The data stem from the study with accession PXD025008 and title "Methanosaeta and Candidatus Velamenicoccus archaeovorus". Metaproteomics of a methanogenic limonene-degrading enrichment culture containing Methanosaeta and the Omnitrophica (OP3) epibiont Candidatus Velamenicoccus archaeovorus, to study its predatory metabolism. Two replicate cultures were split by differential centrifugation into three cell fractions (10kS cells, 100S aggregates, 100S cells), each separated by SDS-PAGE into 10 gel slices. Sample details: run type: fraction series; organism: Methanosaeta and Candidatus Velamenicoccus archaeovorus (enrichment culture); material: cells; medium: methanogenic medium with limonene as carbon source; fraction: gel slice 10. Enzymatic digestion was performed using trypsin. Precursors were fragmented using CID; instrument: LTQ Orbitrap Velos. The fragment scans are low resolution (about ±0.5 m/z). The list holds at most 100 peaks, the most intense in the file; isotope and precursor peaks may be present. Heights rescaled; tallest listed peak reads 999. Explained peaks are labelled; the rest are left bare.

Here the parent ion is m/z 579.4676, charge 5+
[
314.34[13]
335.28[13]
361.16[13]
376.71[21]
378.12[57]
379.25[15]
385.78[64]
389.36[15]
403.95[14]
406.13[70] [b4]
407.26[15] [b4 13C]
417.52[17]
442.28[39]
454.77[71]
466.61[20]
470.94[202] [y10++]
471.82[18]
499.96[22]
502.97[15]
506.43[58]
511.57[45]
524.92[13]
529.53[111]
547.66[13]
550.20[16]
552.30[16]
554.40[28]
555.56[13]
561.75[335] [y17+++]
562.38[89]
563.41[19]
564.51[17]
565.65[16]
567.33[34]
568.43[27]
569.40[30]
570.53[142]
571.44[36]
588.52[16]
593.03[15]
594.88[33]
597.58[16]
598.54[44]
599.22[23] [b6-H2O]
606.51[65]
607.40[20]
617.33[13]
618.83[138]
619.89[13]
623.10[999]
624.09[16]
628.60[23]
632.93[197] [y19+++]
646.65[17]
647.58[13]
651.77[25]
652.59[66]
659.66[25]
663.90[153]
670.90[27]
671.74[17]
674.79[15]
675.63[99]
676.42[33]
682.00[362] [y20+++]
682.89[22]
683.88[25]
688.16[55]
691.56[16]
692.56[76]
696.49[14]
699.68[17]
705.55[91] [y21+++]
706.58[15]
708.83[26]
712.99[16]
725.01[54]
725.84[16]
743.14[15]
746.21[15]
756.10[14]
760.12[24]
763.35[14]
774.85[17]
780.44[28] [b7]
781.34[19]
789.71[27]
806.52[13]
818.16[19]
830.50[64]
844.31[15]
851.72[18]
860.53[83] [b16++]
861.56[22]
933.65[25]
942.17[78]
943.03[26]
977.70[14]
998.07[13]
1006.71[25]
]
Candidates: {"GANYPNYAM(ox)NVGHQGEYAGITSAAHAGR": 0.99}
Monoisotopic mass: 2892.2998 Da
Intensity explained: 27%
Measured neutral mass: 2892.302 Da
Order taken from the database: G1-Y4, P5-Y7, N10-V11, G12-E16, Y17-A18, G19-R28